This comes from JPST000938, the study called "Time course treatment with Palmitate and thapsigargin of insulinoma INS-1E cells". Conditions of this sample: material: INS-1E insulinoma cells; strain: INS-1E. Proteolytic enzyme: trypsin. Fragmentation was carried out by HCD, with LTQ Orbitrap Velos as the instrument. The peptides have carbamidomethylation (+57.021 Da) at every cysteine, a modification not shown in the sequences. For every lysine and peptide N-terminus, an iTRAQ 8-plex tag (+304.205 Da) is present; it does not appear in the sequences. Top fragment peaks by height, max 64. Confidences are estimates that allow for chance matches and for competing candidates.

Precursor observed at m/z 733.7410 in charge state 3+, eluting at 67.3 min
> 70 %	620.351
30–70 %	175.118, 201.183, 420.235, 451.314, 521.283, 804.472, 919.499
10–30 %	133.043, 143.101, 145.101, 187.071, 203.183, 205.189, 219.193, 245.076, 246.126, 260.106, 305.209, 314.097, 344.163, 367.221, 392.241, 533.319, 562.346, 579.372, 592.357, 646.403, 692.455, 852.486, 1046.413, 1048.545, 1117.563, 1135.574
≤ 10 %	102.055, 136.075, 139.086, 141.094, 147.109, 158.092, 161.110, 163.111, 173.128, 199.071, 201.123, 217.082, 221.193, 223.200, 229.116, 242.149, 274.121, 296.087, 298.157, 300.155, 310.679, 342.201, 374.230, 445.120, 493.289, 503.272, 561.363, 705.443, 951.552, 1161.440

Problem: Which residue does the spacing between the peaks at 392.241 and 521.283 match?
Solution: It works out to 129.042, which fits glutamate (E) (residue mass 129.043).

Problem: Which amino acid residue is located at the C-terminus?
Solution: That is lysine (K).

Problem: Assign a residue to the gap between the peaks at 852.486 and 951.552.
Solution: Gap: 99.066 | Match: valine (V) | Residue mass: 99.068

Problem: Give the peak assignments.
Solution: 620.351 b3; 521.283 b2; 451.314 y1; 919.499 b6; 804.472 b5; 1117.563 b8-H2O; 246.126 internal CL-CO; 562.346 y2-NH3; 579.372 y2; 592.357 a3; 692.455 y3; 392.241 b1; 133.043 imm(C(cam)); 852.486 y4; 1048.545 b7; 1135.574 b8; 245.076 internal DE; 260.106 internal VC; 305.209 cleaved tag; 187.071 internal AD; 561.363 y2-H2O; 102.055 imm(E); 229.116 internal EV; 199.071 internal ES-H2O; 300.155 internal LAD; 503.272 b2-H2O; 274.121 internal CL; 201.123 internal SI; 342.201 internal EVL; 493.289 a2; 217.082 internal ES; 951.552 y5; 242.149 internal LQ; 173.128 internal SI-CO

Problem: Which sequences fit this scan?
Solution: SEVLADESIVCLQK [almost certain, 99%]

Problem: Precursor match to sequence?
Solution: The theoretical value, m/z 733.7432, yields a relative error of -3.0 ppm.